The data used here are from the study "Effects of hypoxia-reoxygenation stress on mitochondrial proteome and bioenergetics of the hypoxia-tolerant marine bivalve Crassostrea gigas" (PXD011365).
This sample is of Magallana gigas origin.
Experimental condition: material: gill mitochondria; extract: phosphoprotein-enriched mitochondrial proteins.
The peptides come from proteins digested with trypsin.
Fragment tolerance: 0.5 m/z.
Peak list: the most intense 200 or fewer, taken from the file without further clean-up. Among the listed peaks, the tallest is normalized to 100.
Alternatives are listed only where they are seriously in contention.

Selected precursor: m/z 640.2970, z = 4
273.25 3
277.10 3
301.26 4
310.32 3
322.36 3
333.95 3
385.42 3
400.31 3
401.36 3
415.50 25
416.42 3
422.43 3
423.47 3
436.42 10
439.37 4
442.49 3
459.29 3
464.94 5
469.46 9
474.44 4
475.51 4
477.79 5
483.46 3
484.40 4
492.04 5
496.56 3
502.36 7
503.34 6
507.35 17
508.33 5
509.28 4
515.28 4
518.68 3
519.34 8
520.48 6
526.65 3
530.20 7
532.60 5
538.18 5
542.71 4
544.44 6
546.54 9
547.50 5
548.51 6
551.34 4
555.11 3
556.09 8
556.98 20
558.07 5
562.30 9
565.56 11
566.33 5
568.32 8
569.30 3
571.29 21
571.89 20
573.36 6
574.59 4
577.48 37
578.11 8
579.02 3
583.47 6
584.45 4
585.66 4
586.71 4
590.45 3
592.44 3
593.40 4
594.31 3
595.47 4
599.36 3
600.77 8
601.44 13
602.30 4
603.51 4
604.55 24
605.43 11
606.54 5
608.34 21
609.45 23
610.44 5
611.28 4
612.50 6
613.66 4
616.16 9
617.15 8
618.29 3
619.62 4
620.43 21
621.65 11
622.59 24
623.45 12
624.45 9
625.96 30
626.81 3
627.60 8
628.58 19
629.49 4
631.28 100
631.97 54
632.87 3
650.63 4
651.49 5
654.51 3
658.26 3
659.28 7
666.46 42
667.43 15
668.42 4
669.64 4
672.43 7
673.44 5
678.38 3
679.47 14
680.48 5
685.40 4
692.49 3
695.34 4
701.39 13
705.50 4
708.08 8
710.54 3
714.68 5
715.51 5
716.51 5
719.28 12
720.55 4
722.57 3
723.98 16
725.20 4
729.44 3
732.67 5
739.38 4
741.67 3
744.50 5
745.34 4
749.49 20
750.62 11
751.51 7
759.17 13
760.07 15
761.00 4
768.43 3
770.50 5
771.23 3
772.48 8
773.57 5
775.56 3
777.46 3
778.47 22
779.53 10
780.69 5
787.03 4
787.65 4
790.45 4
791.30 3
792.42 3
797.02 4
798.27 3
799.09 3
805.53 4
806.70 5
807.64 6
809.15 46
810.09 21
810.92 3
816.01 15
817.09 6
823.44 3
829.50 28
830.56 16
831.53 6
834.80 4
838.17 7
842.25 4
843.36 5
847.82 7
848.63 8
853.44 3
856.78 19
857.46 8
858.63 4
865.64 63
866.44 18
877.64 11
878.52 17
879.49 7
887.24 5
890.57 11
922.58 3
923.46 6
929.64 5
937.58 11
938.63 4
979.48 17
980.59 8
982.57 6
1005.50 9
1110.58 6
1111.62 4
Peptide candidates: {"QDEEDEKKSDELPSVYGGIEYK": "secure, 99%"}
Chemical formula: C110H168N26O44 | Theoretical neutral mass: 2557.1708 Da | Precursor error: -4.6 ppm | Bond coverage: 5 of 21 | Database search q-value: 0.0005 | Source protein: Small ribosomal subunit protein mS40 (A0A8W8KU82) | Residues the ladder does not order: Q1-L12, P13-S14, G18-K22
Fragment annotation: 415.50 -> y7++; 577.48 -> b15+++; 609.45 -> y5; 610.44 -> y5 M+1; 631.97 -> b16+++; 666.46 -> y6; 723.98 -> b12++; 772.48 -> b13++ or y20+++; 816.01 -> b14++; 829.50 -> y7; 830.56 -> y7 M+1; 865.64 -> b15++